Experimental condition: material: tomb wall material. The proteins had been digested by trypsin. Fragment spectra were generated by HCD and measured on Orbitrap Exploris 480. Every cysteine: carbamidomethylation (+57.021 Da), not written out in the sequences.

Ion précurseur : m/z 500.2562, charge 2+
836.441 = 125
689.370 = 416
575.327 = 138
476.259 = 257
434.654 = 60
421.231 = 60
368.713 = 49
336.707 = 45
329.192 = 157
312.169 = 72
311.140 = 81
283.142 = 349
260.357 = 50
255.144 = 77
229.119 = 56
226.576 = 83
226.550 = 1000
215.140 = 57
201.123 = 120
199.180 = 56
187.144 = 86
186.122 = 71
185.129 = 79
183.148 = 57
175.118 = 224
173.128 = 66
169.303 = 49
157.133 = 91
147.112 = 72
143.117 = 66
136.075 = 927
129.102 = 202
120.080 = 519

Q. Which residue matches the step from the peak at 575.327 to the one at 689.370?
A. The gap amounts to 114.043; the matching residue is asparagine (N) at residue mass 114.043.

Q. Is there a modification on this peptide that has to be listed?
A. No.

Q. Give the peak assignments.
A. y1 (175.118); y3 (329.192); y4 (476.259); y5 (575.327); y6 (689.370); y7 (836.441); b2 (311.140); y2-NH3 (255.144); a2 (283.142); immonium F (120.080); immonium Y (136.075)

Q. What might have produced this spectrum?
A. YFNVFGPR (99%)

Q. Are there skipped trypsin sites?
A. No.

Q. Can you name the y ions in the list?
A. y1, y3, y4, y5, y6 and y7.

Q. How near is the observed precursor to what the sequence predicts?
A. Taking 500.2560 as the calculated m/z, the error equals +0.4 ppm.